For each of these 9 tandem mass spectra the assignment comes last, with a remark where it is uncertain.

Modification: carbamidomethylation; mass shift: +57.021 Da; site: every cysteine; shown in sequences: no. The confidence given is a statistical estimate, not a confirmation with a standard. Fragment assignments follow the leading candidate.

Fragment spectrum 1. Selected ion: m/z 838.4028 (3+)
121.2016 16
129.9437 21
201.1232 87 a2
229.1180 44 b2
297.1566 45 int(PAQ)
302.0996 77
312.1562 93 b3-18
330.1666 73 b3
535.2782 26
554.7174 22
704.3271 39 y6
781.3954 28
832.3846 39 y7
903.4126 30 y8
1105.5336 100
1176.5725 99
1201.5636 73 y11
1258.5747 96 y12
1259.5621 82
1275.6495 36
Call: DLTMPAQTALNVGPSNAQEQDGQK
Estimated confidence: 90%

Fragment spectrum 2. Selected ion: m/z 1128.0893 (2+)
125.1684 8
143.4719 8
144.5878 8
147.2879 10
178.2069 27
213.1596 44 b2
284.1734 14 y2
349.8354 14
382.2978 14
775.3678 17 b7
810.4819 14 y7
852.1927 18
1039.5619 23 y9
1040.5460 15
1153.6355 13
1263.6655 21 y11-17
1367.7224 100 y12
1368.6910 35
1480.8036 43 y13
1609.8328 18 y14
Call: LVMSSQEISQLNDSVNILHK
Estimated confidence: 90%

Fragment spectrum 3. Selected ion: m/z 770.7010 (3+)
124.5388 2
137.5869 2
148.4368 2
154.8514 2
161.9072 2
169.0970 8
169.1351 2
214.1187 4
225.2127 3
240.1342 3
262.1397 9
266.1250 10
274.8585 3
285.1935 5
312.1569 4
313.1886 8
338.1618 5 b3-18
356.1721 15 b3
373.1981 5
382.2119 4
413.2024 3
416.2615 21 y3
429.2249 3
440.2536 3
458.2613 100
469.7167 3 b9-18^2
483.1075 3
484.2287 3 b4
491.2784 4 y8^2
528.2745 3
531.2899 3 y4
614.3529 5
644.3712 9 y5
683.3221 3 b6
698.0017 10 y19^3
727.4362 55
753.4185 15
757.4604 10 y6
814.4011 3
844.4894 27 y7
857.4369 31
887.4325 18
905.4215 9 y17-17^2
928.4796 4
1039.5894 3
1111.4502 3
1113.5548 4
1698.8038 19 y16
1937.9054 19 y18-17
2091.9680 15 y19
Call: AFHQQAGESNDSGHSLLDLQR
Estimated confidence: 99%

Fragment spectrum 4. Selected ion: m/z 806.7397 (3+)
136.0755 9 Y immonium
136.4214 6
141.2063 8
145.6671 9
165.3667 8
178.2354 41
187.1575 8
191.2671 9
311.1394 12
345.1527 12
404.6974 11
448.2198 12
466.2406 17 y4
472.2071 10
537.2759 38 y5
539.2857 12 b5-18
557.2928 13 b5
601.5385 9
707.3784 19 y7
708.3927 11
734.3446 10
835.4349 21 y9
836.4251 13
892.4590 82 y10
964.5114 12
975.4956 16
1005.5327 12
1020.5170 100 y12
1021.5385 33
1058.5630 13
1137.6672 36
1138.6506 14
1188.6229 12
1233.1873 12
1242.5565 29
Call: VQESIIDWEGGALGAGGAGLAAYGR
Estimated confidence: 45%
Close rivals: VQESILDWEGGALGAGGAGLAAYGR 45%

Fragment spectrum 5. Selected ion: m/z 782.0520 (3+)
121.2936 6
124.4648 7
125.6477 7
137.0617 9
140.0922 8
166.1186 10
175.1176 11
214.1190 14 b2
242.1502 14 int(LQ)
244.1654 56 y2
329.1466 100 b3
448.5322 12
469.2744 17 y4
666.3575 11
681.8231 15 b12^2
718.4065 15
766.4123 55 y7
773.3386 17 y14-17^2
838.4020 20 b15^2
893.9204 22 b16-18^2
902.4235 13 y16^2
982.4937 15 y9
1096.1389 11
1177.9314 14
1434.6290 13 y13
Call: VNDVLQIQGEEHSEPEAPQPK
Estimated confidence: 90%

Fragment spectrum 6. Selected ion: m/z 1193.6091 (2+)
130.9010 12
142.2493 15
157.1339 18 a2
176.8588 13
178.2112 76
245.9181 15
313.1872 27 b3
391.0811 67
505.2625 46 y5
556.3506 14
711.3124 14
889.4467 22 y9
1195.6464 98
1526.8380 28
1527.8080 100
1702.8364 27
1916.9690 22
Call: AIQSANTSSPDLAQLAEAIAEASK
Estimated confidence: 60%

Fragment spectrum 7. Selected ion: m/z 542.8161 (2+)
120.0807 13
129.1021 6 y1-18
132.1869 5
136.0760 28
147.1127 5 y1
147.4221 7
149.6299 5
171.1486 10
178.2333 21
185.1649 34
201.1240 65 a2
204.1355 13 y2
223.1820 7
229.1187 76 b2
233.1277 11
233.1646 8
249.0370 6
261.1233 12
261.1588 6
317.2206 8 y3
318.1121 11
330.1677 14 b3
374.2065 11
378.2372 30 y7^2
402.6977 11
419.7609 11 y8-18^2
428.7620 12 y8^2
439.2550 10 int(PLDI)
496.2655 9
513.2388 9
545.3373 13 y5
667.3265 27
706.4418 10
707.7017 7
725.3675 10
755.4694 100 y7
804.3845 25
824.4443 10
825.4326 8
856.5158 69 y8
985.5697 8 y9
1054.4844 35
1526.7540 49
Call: VETPLDILGK
Estimated confidence: 99%

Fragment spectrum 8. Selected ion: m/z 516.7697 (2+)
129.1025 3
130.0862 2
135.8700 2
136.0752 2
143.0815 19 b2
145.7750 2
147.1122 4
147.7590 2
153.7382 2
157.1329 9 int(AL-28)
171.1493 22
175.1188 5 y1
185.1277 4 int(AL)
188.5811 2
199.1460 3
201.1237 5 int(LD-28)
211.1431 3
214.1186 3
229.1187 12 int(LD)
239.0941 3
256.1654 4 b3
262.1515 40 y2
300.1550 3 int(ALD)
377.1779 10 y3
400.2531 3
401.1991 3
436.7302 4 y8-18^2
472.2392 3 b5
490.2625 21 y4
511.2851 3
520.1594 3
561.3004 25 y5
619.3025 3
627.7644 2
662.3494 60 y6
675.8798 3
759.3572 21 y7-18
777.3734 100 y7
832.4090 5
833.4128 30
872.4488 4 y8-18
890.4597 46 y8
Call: AALDTALDSR
Estimated confidence: 99%

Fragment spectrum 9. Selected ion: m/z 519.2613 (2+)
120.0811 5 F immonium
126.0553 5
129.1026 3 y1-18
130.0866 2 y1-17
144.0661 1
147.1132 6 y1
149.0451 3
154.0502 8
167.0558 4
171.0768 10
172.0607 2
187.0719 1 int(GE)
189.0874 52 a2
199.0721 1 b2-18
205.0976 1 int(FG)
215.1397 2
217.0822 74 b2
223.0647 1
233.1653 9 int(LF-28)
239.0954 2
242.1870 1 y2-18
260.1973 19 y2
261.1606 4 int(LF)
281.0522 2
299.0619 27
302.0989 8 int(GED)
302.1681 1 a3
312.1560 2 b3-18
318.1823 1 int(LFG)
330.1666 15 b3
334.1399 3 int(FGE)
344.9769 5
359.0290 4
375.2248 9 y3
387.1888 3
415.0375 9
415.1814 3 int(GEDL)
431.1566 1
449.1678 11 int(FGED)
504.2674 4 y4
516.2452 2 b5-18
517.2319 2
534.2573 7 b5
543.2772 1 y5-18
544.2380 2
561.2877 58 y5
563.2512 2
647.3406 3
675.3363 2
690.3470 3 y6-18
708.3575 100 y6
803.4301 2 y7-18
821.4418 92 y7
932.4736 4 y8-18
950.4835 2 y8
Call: SELFGEDLK
Estimated confidence: 99%

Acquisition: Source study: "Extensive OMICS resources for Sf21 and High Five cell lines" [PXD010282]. Species in the dataset: Spodoptera frugiperda and Trichoplusia ni. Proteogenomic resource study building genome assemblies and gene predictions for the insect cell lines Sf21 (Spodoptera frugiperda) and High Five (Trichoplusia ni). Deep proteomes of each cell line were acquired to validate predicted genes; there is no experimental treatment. The protease used was trypsin. Fragments with a clear isotope pattern were recalculated as singly charged ions.